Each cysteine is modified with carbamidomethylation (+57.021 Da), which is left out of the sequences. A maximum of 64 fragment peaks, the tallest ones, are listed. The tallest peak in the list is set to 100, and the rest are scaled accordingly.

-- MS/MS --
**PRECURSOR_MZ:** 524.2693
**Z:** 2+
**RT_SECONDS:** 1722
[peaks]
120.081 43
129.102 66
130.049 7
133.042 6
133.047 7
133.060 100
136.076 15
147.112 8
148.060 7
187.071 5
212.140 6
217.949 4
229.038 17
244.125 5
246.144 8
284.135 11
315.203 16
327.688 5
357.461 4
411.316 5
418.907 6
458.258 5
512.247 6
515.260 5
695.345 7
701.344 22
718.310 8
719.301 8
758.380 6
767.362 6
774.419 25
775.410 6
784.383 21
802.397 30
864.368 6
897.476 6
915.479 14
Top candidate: KSLENETLN, probability 99%
Mods: none; Molecular formula: C43H74N12O18; Calculated mass: 1046.5244 Da; Error: -0.3 ppm; Backbone bonds with an ion: 4 of 8; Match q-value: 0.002; Organism: Homo sapiens
Labelled peaks:
- y(1) +N, 133.060
- y(2) +L, 246.144
- b(4), 458.258
- b(6) +NE, 701.344
- b(7) +T, 802.397
- b(8) +L, 915.479
- b(7)-H2O, 784.383
- b(8)-H2O, 897.476
- prec-H2O^2, 515.260

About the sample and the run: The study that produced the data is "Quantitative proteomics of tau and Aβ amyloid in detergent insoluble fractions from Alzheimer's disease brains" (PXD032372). Organism of origin: Homo sapiens. Sarkosyl-insoluble pellets from frontal cortex of Alzheimer's disease brains were analysed by quantitative proteomics to measure amyloid-beta and tau peptides and their modifications. All runs are from AD brains; there is no control group. Digested with Lys-N. Fragmentation was carried out by HCD, with Orbitrap Eclipse as the instrument.